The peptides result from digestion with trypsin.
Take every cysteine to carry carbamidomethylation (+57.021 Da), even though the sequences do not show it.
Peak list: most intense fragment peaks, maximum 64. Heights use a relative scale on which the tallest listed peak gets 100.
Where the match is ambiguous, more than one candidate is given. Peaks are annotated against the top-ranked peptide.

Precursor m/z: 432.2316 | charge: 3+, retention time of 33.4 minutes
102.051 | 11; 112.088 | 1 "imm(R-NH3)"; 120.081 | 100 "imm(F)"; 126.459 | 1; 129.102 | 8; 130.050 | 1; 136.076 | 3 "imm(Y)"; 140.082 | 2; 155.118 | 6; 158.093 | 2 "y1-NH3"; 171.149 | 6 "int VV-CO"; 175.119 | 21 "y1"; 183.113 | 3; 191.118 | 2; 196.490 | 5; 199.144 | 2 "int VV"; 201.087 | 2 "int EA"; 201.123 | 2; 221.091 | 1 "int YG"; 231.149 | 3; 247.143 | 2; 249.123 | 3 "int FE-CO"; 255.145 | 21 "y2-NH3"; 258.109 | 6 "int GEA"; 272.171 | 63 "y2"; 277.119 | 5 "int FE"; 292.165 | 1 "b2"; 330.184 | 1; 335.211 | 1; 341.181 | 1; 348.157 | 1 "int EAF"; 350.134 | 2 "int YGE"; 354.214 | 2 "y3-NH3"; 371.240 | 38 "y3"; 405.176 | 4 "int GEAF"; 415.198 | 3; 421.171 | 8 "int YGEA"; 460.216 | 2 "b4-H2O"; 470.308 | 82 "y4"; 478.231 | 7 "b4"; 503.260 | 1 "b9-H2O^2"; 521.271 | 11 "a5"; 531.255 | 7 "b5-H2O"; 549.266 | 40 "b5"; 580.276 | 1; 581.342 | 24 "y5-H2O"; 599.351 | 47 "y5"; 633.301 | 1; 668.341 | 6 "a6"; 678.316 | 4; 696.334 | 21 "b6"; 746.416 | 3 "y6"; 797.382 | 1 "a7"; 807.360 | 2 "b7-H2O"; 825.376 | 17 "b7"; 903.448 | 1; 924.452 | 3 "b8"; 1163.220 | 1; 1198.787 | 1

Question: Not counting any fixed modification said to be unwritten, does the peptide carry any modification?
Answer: None to report.

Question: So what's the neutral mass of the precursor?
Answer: Taking the proton mass 1.00728 off the m/z and then multiplying by 3 gives 1293.673 Da.

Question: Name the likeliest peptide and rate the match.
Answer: KYGEAFEVVPR
Conf.: very high, 99%

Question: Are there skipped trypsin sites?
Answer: The peptide has 1, after K1.

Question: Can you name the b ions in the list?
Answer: b2, b4, b5, b6, b7 and b8.

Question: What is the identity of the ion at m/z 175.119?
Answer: The signal at m/z 175.119 is annotated y1: the last residue (R), charge 1+.

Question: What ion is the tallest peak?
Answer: The signal at m/z 120.081 is annotated imm(F): the immonium ion of phenylalanine.